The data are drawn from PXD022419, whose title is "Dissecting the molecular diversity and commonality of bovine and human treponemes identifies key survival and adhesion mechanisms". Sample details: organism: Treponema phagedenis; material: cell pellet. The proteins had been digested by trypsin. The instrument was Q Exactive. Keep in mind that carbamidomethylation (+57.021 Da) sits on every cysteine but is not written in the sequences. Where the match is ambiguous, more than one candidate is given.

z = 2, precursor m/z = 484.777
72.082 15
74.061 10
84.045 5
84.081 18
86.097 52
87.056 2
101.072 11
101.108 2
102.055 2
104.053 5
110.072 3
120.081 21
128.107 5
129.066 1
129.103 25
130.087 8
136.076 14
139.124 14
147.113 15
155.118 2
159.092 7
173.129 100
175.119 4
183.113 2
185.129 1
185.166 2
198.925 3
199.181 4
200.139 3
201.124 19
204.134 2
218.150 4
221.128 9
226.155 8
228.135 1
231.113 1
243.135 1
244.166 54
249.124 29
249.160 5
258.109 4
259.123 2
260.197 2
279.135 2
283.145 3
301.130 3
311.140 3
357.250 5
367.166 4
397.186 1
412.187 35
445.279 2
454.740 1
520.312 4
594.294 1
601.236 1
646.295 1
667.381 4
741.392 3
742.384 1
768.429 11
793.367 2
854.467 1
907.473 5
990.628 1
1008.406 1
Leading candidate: TVTFYIPK (confidence 99%)
PTMs: none
Formula: C48H73N9O12
Calculated monoisotopic mass: 967.5379 Da
Explained intensity: 79%
Neutral mass: 967.539 Da
Assigned peaks:
mz,ion
147.113,y1
244.166,y2
357.250,y3
520.312,y4
667.381,y5
768.429,y6
201.124,b2
129.103,y1-H2O
130.087,y1-NH3
226.155,y2-H2O
183.113,b2-H2O
594.294,b5-H2O
74.061,a1
173.129,a2
221.128,TF-CO internal
231.113,TF-H2O internal
249.124,TF internal
283.145,FY-CO internal
311.140,FY internal
412.187,TFY internal
72.082,imm. V
84.081,imm. K-NH3
86.097,imm. L/I
101.108,imm. K
120.081,imm. F
136.076,imm. Y